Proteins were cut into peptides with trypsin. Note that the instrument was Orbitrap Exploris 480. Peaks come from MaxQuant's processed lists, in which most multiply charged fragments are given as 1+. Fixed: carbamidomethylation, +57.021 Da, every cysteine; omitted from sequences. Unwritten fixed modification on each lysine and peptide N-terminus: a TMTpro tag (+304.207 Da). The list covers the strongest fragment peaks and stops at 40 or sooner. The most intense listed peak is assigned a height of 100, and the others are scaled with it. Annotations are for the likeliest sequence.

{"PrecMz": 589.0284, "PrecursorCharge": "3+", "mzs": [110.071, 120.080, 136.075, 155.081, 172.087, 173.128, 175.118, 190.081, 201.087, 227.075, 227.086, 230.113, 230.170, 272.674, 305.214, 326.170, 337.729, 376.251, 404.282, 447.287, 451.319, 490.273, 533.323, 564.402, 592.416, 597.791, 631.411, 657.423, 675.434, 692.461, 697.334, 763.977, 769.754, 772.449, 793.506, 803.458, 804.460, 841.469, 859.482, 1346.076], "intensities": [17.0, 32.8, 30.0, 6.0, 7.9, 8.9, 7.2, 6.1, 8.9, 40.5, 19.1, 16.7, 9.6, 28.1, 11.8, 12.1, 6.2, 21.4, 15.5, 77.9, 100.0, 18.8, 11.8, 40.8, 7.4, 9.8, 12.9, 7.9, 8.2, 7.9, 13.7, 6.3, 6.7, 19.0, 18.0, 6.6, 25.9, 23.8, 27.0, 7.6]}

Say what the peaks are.
| m/z | ion |
|---|---|
| 230.113 | internal-TQ |
| 305.214 | intact tag |
| 326.170 | internal-PID |
| 376.251 | b1 |
| 447.287 | b2 |
| 451.319 | y1 |
| 564.402 | y2 |
| 657.423 | b4 |
| 675.434 | y3-NH3 |
| 692.461 | y3 |
| 772.449 | b5 |
| 793.506 | y4 |
| 841.469 | b6-H2O |
| 859.482 | b6 |

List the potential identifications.
1. AAPIDSLTQLK, very strong